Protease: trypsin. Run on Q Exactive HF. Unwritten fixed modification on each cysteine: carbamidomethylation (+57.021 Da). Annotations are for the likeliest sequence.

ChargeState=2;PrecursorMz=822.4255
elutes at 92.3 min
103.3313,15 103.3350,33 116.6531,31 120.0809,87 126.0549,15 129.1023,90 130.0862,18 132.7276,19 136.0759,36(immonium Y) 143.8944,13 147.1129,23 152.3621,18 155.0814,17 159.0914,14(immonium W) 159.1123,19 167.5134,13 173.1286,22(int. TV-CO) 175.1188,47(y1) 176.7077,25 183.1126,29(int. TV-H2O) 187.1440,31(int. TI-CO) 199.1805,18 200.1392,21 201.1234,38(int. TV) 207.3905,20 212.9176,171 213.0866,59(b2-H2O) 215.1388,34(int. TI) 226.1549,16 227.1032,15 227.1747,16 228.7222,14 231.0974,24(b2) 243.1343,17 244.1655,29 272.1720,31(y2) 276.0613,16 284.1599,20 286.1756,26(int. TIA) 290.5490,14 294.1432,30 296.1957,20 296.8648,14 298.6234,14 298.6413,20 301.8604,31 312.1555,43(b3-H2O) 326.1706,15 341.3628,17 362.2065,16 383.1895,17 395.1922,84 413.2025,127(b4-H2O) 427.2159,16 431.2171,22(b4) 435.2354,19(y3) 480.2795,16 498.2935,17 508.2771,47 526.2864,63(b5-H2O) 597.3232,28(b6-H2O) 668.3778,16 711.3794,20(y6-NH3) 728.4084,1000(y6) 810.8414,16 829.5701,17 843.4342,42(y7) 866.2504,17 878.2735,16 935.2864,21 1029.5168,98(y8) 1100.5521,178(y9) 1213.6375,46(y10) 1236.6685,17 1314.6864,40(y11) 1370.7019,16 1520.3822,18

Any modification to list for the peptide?
No modification to report.

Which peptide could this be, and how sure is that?
#1 ETVTIAWDPPVYPR, probability 99%

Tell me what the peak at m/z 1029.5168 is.
m/z 1029.5168 is due to y8, that is, the last 8 residues (WDPPVYPR), charge 1+.

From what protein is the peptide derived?
Protein sidekick-1 (SDK1, A0A2B4RTV5), residues 1274 to 1287.